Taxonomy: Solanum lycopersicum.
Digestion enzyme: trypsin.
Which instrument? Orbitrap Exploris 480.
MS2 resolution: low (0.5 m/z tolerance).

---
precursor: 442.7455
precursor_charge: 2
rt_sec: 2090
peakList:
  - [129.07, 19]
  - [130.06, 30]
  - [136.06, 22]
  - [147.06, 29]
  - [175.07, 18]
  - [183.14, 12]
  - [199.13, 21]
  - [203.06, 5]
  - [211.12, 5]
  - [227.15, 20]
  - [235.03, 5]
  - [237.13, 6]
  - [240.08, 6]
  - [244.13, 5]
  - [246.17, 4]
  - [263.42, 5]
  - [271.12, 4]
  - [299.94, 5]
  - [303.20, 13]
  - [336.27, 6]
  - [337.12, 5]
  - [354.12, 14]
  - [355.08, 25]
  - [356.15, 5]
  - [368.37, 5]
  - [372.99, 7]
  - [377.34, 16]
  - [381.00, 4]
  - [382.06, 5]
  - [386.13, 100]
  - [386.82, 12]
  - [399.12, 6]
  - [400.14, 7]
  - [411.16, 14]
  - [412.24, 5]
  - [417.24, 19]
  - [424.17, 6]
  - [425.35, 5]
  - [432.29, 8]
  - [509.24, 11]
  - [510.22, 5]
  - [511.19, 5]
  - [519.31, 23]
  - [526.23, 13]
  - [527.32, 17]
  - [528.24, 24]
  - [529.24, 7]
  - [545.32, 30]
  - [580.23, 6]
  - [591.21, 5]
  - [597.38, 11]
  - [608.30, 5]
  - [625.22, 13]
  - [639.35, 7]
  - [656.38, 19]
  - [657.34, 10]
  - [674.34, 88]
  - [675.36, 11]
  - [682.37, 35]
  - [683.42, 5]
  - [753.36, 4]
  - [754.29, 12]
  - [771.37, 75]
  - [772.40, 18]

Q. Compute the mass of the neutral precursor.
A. Result 883.476 Da; calc: (m/z − 1.00728) × 2.

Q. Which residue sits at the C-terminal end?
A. K, lysine.

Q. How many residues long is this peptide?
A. It contains 8 residues.

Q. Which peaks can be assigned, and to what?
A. [(129.07, "y1-H2O"), (130.06, "y1-NH3"), (147.06, "y1"), (183.14, "a2"), (211.12, "b2"), (246.17, "y2"), (303.20, "y3"), (386.13, "y7^2+"), (400.14, "y4-NH3"), (417.24, "y4"), (527.32, "y5-H2O"), (528.24, "y5-NH3"), (529.24, "y5-NH3 13C"), (545.32, "y5"), (639.35, "b6"), (656.38, "y6-H2O"), (674.34, "y6"), (675.36, "y6 13C"), (753.36, "y7-H2O"), (771.37, "y7"), (772.40, "y7 13C")]

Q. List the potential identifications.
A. LPEQNGVK
Assignment confidence: 99%